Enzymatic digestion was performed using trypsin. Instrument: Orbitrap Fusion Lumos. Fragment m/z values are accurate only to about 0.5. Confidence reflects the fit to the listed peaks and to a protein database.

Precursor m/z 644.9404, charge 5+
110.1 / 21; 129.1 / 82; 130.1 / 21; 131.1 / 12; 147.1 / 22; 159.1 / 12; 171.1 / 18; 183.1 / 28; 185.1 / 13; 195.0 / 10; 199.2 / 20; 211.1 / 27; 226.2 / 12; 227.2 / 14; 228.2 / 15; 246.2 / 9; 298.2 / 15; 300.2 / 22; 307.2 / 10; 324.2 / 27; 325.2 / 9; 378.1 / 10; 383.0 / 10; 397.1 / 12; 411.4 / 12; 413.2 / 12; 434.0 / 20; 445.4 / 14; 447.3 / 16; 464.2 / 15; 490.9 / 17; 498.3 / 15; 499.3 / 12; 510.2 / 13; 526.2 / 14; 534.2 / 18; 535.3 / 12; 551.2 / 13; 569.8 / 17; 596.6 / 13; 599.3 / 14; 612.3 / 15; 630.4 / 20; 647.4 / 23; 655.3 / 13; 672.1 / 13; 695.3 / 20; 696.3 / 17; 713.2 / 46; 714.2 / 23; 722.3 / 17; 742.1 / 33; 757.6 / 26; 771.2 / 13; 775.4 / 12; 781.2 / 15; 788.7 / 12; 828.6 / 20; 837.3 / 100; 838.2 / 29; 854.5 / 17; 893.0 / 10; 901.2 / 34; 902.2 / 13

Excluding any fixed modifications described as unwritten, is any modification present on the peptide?
No modification to report.

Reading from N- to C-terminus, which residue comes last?
K, lysine.

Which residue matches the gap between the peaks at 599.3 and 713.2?
A residue mass of 114.0, that of asparagine (N), matches the observed gap of 113.9.

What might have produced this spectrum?
TGSDHTNPTSPLLVKPSDLLEENKINSSVK (0.99)

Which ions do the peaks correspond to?
immonium H 110.1
y1-H2O 129.1
y1 147.1
b2 159.1
y2-H2O or b3-H2O 228.2
y2 or b3 246.2
b6²⁺ 300.2
y8²⁺ 445.4
b5 498.3
y5 534.2
b6 599.3
y6 647.4
b7-H2O 695.3
b7 713.2
b7 iso1 714.2
y20³⁺ 742.1
y7 775.4
y15²⁺ 837.3
y16²⁺ 901.2